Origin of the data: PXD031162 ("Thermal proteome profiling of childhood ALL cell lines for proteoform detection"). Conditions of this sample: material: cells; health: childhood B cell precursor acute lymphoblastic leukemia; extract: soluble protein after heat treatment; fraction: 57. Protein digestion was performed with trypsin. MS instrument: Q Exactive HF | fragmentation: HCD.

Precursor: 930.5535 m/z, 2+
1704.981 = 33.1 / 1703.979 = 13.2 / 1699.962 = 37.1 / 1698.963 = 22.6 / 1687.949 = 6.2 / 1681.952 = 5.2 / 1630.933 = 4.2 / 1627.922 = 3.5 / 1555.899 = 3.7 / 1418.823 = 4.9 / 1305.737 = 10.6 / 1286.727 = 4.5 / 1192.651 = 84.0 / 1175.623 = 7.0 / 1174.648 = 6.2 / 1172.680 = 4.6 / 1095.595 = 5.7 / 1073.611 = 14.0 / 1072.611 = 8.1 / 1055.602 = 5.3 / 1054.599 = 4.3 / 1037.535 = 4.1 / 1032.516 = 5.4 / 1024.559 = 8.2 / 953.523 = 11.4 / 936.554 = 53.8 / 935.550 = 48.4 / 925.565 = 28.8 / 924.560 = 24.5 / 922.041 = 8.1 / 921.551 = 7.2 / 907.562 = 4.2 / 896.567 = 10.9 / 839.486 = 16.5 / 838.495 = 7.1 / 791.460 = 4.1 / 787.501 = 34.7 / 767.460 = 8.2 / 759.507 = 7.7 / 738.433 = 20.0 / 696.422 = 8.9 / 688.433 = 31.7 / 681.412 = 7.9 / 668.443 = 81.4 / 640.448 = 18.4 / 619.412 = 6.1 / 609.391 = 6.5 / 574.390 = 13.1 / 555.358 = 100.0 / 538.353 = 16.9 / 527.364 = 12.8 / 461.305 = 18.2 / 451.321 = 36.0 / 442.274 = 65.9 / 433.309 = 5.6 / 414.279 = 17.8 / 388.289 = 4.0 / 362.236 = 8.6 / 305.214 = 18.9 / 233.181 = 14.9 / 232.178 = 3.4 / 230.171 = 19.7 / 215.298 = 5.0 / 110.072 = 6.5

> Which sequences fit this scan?
[+304.2071]-HLIPAANTGE[+14.0157]SK[+304.2071] [good]

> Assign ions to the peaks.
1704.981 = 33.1 [?] / 1703.979 = 13.2 [?] / 1699.962 = 37.1 [?] / 1698.963 = 22.6 [?] / 1687.949 = 6.2 [?] / 1681.952 = 5.2 [?] / 1630.933 = 4.2 [?] / 1627.922 = 3.5 [?] / 1555.899 = 3.7 [?] / 1418.823 = 4.9 [y11+] / 1305.737 = 10.6 [y10+] / 1286.727 = 4.5 [?] / 1192.651 = 84.0 [y9+] / 1175.623 = 7.0 [y9-NH3+] / 1174.648 = 6.2 [y9-H2O+] / 1172.680 = 4.6 [?] / 1095.595 = 5.7 [y8+] / 1073.611 = 14.0 [?] / 1072.611 = 8.1 [?] / 1055.602 = 5.3 [?] / 1054.599 = 4.3 [?] / 1037.535 = 4.1 [?] / 1032.516 = 5.4 [?] / 1024.559 = 8.2 [y7+] / 953.523 = 11.4 [y6+] / 936.554 = 53.8 [?] / 935.550 = 48.4 [?] / 925.565 = 28.8 [?] / 924.560 = 24.5 [?] / 922.041 = 8.1 [prec-NH3++] / 921.551 = 7.2 [?] / 907.562 = 4.2 [b6+] / 896.567 = 10.9 [?] / 839.486 = 16.5 [y5+] / 838.495 = 7.1 [?] / 791.460 = 4.1 [?] / 787.501 = 34.7 [?] / 767.460 = 8.2 [?] / 759.507 = 7.7 [?] / 738.433 = 20.0 [y4+] / 696.422 = 8.9 [?] / 688.433 = 31.7 [?] / 681.412 = 7.9 [y3+] / 668.443 = 81.4 [b3+] / 640.448 = 18.4 [a3+] / 619.412 = 6.1 [?] / 609.391 = 6.5 [?] / 574.390 = 13.1 [?] / 555.358 = 100.0 [b2+] / 538.353 = 16.9 [y2+] / 527.364 = 12.8 [a2+] / 461.305 = 18.2 [?] / 451.321 = 36.0 [y1+] / 442.274 = 65.9 [b1+] / 433.309 = 5.6 [y1-H2O+] / 414.279 = 17.8 [a1+] / 388.289 = 4.0 [?] / 362.236 = 8.6 [?] / 305.214 = 18.9 [whole tag] / 233.181 = 14.9 [?] / 232.178 = 3.4 [?] / 230.171 = 19.7 [?] / 215.298 = 5.0 [?] / 110.072 = 6.5 [imm. H]